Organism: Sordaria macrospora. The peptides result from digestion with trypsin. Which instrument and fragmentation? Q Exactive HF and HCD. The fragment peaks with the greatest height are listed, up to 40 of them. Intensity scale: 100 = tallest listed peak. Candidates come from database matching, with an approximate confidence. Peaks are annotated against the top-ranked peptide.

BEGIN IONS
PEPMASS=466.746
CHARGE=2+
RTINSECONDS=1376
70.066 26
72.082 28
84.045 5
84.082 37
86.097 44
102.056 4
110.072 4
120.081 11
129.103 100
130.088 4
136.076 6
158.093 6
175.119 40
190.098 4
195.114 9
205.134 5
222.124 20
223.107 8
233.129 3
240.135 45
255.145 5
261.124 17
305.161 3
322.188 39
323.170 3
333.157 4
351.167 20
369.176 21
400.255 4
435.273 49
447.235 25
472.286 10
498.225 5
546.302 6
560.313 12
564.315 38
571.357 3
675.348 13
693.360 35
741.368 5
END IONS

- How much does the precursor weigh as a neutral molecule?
  931.477 Da, where the mass equals 2 times (m/z − 1.00728).

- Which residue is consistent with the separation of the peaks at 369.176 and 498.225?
  Gap: 129.049 | Match: glutamate (E) | Residue mass: 129.043

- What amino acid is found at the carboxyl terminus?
  It is arginine (R).

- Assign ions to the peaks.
  a1 at 84.05, imm. K-NH3 at 84.08, imm. L/I at 86.10, imm. E at 102.06, imm. F at 120.08, y1-NH3 at 158.09, y1 at 175.12, b2-H2O at 222.12, b2-NH3 at 223.11, b2 at 240.14, y2-NH3 at 305.16, y2 at 322.19, b3-H2O at 351.17, b3 at 369.18, y3 at 435.27, b4 at 498.23, y4-H2O at 546.30, y4 at 564.32, y5-H2O at 675.35, y5 at 693.36

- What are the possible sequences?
  [Gln->pyro-Glu]-QKEELFR, confident

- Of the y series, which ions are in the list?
  y1, y2, y3, y4 and y5.

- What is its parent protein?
  Thioredoxin domain-containing protein (SMACR_08463, A0A8S8ZHC2), residues 150 to 156.

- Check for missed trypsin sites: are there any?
  1 missed: after K2.